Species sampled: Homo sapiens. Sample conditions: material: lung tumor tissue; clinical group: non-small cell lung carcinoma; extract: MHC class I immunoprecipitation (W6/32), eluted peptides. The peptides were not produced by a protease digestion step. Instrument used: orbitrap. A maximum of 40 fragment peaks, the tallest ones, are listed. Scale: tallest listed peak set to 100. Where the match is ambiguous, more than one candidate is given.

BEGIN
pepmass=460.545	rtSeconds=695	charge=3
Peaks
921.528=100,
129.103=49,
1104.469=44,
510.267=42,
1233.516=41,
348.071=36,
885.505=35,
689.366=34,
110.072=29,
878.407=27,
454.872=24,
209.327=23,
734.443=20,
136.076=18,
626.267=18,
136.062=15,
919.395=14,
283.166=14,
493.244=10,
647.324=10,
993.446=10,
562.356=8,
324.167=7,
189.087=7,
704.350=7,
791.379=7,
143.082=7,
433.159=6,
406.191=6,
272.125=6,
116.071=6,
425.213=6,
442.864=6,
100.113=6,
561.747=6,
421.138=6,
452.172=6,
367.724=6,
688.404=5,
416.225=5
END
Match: KEEDSSGHTRAY
Assignment confidence: 0.99
Theoretical neutral mass: 1378.6113 Da; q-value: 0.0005; Source protein: DNA mismatch repair protein Msh6 (MSH6, P52701); Residues: 545-556; Taxon: Homo sapiens; Observed mass: 1378.613 Da; Stretches of unproven order: T9-Y12
Annotation: y10-18 1104.47 | y4 510.27 | y11-18 1233.52 | imm(H) 110.07 | y8 878.41 | prec-17^3+ 454.87 | imm(Y) 136.08 | y11^2+ 626.27 | y4-17 493.24 | y5 647.32 | y9 993.45 | y5^2+ 324.17 | y6 704.35 | y7 791.38 | y10^2+ 561.75